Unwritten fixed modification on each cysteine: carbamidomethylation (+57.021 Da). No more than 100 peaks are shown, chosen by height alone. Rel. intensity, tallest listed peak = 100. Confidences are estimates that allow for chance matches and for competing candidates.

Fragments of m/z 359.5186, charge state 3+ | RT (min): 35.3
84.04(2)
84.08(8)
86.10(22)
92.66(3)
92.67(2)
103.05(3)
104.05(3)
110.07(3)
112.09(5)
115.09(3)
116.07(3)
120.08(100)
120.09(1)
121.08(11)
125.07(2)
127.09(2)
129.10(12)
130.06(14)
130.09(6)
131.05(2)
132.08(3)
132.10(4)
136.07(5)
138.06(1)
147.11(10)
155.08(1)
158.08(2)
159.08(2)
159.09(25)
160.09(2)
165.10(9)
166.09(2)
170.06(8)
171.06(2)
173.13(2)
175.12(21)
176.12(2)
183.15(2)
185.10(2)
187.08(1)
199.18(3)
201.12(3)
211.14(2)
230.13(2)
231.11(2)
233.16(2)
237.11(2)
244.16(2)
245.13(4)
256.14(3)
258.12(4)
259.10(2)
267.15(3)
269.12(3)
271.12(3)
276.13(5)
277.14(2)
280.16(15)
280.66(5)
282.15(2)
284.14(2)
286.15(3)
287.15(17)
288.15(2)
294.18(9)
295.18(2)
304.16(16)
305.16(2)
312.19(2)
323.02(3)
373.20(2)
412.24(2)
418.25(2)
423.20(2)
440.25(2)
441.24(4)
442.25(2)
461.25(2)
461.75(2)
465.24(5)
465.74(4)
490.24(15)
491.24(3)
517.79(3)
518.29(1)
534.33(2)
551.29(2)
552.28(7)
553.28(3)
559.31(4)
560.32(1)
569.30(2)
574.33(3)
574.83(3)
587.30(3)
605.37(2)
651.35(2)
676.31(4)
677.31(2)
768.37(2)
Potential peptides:
- FRPWWER (prob. 0.95)
PTMs: none
Precursor mass error: -1.1 ppm
Intensity explained: 49%
Cleavages seen: 5 of 6
Peptide ends: one end was not made by the enzyme
Stretches of unproven order: R2-P3
Fragment annotation:
E-18 immonium: 84.04
R-17 immonium: 112.09
F immonium: 120.08
F immonium iso1: 121.08
W immonium: 159.09
W immonium iso1: 160.09
y1: 175.12
y1 iso1: 176.12
b3^2: 201.12
y3-17^2: 237.11
int(PW-28): 256.14
int(PW): 284.14
y2-18: 286.15
b2-17: 287.15
b2-17 iso1: 288.15
y2: 304.16
y2 iso1: 305.16
y6^2: 465.24
y6^2 iso1: 465.74
y3: 490.24
y3 iso1: 491.24
a4: 559.31
b4-18: 569.30
b4: 587.30
y4: 676.31
y4 iso1: 677.31

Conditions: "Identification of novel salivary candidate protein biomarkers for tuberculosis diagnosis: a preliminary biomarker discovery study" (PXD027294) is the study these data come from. The sample was taken from Homo sapiens. Sample details: material: saliva. Enzyme: trypsin. Mass spectrometer: Q Exactive. Fragmentation method: HCD.